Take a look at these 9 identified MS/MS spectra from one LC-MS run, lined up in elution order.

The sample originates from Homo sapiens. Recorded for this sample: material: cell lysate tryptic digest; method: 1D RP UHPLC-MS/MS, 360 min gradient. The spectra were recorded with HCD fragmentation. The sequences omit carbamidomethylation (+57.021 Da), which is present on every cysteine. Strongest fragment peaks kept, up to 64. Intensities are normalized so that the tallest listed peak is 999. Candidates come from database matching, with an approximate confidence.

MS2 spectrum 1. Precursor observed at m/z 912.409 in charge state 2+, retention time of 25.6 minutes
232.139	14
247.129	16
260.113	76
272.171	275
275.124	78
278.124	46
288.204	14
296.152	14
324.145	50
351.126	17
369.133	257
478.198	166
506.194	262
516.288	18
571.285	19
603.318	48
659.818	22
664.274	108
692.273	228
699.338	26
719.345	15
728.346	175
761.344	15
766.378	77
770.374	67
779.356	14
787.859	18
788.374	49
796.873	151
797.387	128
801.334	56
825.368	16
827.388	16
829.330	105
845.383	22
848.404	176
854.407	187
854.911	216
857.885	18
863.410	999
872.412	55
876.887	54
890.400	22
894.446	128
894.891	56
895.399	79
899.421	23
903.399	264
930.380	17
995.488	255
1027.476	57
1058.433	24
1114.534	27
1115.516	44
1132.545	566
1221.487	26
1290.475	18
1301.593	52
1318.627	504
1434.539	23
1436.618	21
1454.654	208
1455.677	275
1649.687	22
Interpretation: ACHHWHTQYSNNIR - 99%
Formula: C78H110N28O22S; Measured neutral mass: 1822.803 Da; Residues whose order the peaks leave open: none
Interpreted peaks: internal HH-CO (247.129) | internal HH (275.124) | y2 (288.204) | internal HW-CO (296.152) | internal HW (324.145) | b3-H2O (351.126) | b3 (369.133) | a4 (478.198) | b4 (506.194) | y4 (516.288) | y5 (603.318) | y10^2+ (659.818) | a5 (664.274) | b5 (692.273) | y11-H2O^2+ (719.345) | y11^2+ (728.346) | y6 (766.378) | y12-H2O^2+ (787.859) | y12-NH3^2+ (788.374) | y12^2+ (796.873) | a6 (801.334) | b13^2+ (825.368) | b6 (829.330) | y13^2+ (876.887) | y7 (894.446) | precursor-H2O^2+ (903.399) | b7 (930.380) | y8 (995.488) | b8 (1058.433) | y9-H2O (1114.534) | y9-NH3 (1115.516) | y9 (1132.545) | b9 (1221.487) | y10-NH3 (1301.593) | y10 (1318.627) | y11 (1455.677) | b13 (1649.687)

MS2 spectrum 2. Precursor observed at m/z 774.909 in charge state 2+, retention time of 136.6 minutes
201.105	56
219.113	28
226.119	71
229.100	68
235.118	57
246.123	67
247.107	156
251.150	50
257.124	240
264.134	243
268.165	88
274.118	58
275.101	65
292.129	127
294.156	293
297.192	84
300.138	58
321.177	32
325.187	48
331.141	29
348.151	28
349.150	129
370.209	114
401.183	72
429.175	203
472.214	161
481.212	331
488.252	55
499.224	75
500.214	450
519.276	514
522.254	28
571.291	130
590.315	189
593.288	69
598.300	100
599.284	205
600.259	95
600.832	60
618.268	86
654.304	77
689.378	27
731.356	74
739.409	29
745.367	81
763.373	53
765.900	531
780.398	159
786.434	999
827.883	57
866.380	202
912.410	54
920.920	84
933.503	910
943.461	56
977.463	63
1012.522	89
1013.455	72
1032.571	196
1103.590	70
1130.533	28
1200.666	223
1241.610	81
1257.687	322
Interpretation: QYGPAVFPVAPTSSK - 99%
Formula: C72H109N17O21; Measured neutral mass: 1547.803 Da; Residues whose order the peaks leave open: Q1-Y2, P4-A5, P11-T12, S13-K15
Interpreted peaks: internal GPA (226.119) | a2 (264.134) | internal PAV (268.165) | b2-H2O (274.118) | b2-NH3 (275.101) | b2 (292.129) | y3 (321.177) | internal GPAV (325.187) | b3-H2O (331.141) | b3 (349.150) | b4-NH3 (429.175) | b5-H2O (499.224) | b5-NH3 (500.214) | y5 (519.276) | y6 (590.315) | b6-H2O (598.300) | b6-NH3 (599.284) | y12^2+ (600.832) | y7 (689.378) | b7-H2O (745.367) | b7 (763.373) | precursor-H2O^2+ (765.900) | y8 (786.434) | y9 (933.503) | b10-H2O (1012.522) | y10 (1032.571) | y12 (1200.666) | y13 (1257.687)

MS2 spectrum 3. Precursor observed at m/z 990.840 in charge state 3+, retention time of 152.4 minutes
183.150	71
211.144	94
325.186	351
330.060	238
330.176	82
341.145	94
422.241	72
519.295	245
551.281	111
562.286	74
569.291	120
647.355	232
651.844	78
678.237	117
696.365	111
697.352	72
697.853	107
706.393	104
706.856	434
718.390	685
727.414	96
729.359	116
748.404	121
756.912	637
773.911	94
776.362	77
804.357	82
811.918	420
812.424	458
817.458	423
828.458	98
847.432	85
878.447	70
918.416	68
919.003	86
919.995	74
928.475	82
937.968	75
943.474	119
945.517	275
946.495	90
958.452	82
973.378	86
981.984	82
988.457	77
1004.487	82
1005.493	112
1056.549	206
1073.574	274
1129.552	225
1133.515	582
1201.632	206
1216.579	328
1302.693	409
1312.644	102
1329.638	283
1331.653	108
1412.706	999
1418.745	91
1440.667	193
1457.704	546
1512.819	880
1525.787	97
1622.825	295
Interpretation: SKNPSTNFQEPVQPLTQQQVAQMQLK at M+1 - 90%
Formula: C128H209N37O42S; Measured neutral mass: 2969.498 Da (M+1 peak); Residues whose order the peaks leave open: S1-N3, P4-N7, F8-Q9, P11-V12, P14-L15, M23-K26
Interpreted peaks: internal PL-CO (183.150) | internal PL (211.144) | internal PVQ (325.186) | b3 (330.176) | internal PVQP (422.241) | y4 (519.295) | y5 (647.355) | y11^2+ (651.844) | internal PLTQQQ (696.365) | y6 (718.390) | b7 (729.359) | y13-NH3^2+ (748.404) | y13^2+ (756.912) | y14-NH3^2+ (812.424) | y7 (817.458) | y16^2+ (919.003) | y8 (945.517) | b9 (1004.487) | b9 isotope (1005.493) | y9-NH3 (1056.549) | y9 (1073.574) | b10 (1133.515) | y10 (1201.632) | y11 (1302.693) | b12 (1329.638) | b13-NH3 (1440.667) | b13 (1457.704) | y13 (1512.819)

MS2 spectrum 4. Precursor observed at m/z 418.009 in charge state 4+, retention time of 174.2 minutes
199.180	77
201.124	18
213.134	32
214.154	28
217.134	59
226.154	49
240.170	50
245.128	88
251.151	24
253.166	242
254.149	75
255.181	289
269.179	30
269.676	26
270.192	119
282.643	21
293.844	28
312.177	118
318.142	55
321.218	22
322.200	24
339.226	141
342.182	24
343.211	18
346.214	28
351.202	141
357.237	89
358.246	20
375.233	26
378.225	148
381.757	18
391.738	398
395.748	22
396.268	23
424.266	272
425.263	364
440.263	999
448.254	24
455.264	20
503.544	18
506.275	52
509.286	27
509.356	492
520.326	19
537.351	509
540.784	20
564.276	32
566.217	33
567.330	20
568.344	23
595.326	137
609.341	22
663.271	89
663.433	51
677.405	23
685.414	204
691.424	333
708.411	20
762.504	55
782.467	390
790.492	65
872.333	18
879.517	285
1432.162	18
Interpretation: LRPGLPGVPPFLLHR - 99%
Formula: C80H129N23O16; Measured neutral mass: 1668.007 Da; Residues whose order the peaks leave open: L1-R2, P3-G4, P6-G7, H14-R15
Interpreted peaks: y3^2+ (213.134) | internal PF-CO (217.134) | internal PF (245.128) | internal LH (251.151) | b2-NH3 (253.166) | internal PGV (254.149) | b5^2+ (269.179) | y4^2+ (269.676) | b2 (270.192) | y7^3+ (293.844) | y2 (312.177) | internal PPF (342.182) | y5^2+ (343.211) | b7^2+ (346.214) | internal PGVP (351.202) | y10^3+ (378.225) | y6^2+ (391.738) | b8^2+ (395.748) | b4 (424.266) | y3 (425.263) | y7^2+ (440.263) | internal PGVPP (448.254) | internal PPFL (455.264) | a5 (509.356) | b5-NH3 (520.326) | b5 (537.351) | internal PGVPPF (595.326) | a7 (663.433) | y5 (685.414) | b7 (691.424) | y6 (782.467) | b8 (790.492) | y7 (879.517)

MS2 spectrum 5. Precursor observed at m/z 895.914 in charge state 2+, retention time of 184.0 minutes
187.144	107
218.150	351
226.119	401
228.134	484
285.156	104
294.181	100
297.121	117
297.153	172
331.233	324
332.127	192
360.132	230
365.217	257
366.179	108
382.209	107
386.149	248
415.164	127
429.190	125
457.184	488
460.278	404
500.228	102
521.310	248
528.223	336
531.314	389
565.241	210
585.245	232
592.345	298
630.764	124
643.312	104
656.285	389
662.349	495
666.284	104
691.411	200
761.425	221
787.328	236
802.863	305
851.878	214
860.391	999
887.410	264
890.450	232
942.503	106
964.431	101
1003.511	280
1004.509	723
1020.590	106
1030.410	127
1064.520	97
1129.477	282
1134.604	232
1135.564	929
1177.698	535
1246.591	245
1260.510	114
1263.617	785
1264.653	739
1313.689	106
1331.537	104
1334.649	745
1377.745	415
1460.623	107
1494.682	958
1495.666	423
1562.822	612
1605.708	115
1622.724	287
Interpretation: APQCAQMNEVMAELAK - 99%
Formula: C73H123N21O25S3; Measured neutral mass: 1789.813 Da; Residues whose order the peaks leave open: A15-K16
Interpreted peaks: y2 (218.150) | internal PQ (226.119) | b3 (297.153) | y3 (331.233) | internal MAE (332.127) | internal QCA (360.132) | internal PQC (386.149) | a4 (429.190) | b4 (457.184) | y4 (460.278) | a5 (500.228) | b5 (528.223) | y5 (531.314) | internal PQCAQ (585.245) | b6 (656.285) | y6 (662.349) | y7 (761.425) | b7 (787.328) | y14-H2O^2+ (802.863) | y15-NH3^2+ (851.878) | y15^2+ (860.391) | precursor-NH3^2+ (887.410) | y8 (890.450) | y9 (1004.509) | b9 (1030.410) | b10 (1129.477) | y10 (1135.564) | y11-NH3 (1246.591) | b11 (1260.510) | y11 (1263.617) | b12 (1331.537) | y12 (1334.649) | b13 (1460.623) | y13 (1494.682) | y14-NH3 (1605.708) | y14 (1622.724)

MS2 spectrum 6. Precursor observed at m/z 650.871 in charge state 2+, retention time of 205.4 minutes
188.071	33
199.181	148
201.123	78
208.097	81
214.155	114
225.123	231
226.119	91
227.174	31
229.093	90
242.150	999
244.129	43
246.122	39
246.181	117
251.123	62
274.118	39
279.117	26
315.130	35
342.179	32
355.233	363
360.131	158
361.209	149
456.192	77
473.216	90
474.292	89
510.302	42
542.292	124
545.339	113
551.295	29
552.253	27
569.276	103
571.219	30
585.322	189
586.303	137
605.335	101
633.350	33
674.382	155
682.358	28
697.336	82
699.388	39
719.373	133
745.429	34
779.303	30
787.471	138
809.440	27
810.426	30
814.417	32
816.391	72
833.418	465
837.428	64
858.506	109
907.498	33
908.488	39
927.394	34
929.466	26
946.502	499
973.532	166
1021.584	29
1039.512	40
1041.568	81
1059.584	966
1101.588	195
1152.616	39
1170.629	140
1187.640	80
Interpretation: IQLINNMLDKV - 99%
Formula: C57H101N15O17S; Measured neutral mass: 1299.727 Da; Residues whose order the peaks leave open: K10-V11
Interpreted peaks: internal LI-CO (199.181) | a2 (214.155) | b2-NH3 (225.123) | internal LI (227.174) | internal NN (229.093) | b2 (242.150) | internal DK (244.129) | y2 (246.181) | internal INN (342.179) | b3 (355.233) | internal NNM (360.131) | y3 (361.209) | internal INNM (473.216) | y4 (474.292) | y10-H2O^2+ (585.322) | y5 (605.335) | y6 (719.373) | b7-H2O (809.440) | y7-NH3 (816.391) | y7 (833.418) | y8-NH3 (929.466) | y8 (946.502) | y9-H2O (1041.568) | y9 (1059.584) | y10 (1187.640)

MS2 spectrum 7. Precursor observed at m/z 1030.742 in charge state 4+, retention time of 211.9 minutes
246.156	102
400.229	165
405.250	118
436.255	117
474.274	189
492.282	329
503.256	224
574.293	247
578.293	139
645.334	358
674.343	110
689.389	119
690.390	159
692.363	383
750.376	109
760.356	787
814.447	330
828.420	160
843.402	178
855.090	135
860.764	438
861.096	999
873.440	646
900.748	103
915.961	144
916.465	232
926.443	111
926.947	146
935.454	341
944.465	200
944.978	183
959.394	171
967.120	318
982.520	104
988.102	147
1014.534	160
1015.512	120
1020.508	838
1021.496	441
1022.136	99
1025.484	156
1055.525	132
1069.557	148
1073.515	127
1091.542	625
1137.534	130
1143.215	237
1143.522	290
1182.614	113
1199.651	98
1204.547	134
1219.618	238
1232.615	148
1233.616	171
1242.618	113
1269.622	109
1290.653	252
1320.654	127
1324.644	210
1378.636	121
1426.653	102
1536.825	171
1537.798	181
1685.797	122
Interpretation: EAPPPLSPPQPASPAEEDKMPPYDEQTQAFIDAAQEAR at M+1 - 90%
Formula: C180H272N46O63S; Measured neutral mass: 4118.939 Da (M+1 peak); Residues whose order the peaks leave open: E1-S7, P8-Q10, P11-A12, S13-M20, P21-Q26, Q35-E36, A37-R38
Interpreted peaks: y2 (246.156) | internal PPPL (405.250) | internal PPPLS (492.282) | y4 (503.256) | y5 (574.293) | internal PPQPAS (578.293) | y6 (645.334) | b7-H2O (674.343) | b7 (692.363) | y7 (760.356) | y8 (873.440) | b10 (1014.534) | y9 (1020.508) | y18^2+ (1025.484) | y10 (1091.542) | y31^3+ (1143.215) | b12 (1182.614) | y11 (1219.618) | y12 (1320.654)

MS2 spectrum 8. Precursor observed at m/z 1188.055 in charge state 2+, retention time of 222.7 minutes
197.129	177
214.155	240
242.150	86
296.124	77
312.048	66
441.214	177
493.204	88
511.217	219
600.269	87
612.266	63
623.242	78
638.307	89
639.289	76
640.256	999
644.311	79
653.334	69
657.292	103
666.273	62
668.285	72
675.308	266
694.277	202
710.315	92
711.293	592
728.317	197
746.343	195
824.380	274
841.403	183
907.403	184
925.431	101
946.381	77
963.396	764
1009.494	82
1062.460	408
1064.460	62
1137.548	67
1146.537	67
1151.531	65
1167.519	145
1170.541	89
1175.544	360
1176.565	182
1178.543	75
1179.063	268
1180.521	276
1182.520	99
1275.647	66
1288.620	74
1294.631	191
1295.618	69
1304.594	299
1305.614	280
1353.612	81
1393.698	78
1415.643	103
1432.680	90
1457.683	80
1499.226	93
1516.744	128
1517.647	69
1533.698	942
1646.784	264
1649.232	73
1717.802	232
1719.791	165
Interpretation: QLGDNEAITQEIVGCAHLENY at M+1 - 90%
Formula: C100H156N28O37S; Measured neutral mass: 2374.095 Da (M+1 peak); Residues whose order the peaks leave open: Q1-L2, G3-E6, T9-Q10, G14-C15, H17-E19, N20-Y21
Interpreted peaks: a2 (214.155) | b2 (242.150) | y2 (296.124) | b5-NH3 (511.217) | b6-NH3 (640.256) | b6 (657.292) | y5 (675.308) | b7-H2O (710.315) | b7-NH3 (711.293) | b7 (728.317) | y6 (746.343) | b8-NH3 (824.380) | b8 (841.403) | b9-NH3 (925.431) | y8-NH3 (946.381) | y8 (963.396) | y9 (1062.460) | y10 (1175.544) | precursor-H2O^2+ (1178.543) | b11-NH3 (1182.520) | b12-H2O (1294.631) | b12-NH3 (1295.618) | y11 (1304.594) | b13-H2O (1393.698) | y13 (1533.698) | y14 (1646.784) | y15 (1717.802)

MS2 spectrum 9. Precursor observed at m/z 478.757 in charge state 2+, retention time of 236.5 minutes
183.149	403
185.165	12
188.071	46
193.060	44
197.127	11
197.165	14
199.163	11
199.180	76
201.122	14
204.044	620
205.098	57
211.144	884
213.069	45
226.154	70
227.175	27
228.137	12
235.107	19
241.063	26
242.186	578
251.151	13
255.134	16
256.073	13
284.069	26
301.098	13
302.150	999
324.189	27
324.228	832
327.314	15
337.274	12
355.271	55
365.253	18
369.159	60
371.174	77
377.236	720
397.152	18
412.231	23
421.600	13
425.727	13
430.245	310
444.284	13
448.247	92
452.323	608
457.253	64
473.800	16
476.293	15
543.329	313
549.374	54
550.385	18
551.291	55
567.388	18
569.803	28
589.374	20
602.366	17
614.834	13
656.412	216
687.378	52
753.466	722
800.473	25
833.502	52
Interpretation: (carb)-CPLLKPW - 99%
Formula: C45H69N11O10S; Measured neutral mass: 955.499 Da; Residues whose order the peaks leave open: none
Interpreted peaks: internal PL-CO (183.149) | internal LL-CO (199.180) | b1 (204.044) | y1 (205.098) | internal PL (211.144) | internal KP (226.154) | internal LL (227.175) | internal LK (242.186) | b2 (301.098) | y2 (302.150) | internal PLL (324.228) | internal LLK (355.271) | y6^2+ (377.236) | y3-H2O (412.231) | y3 (430.245) | internal PLLK (452.323) | y4 (543.329) | internal PLLKP (549.374) | y5 (656.412) | y6 (753.466)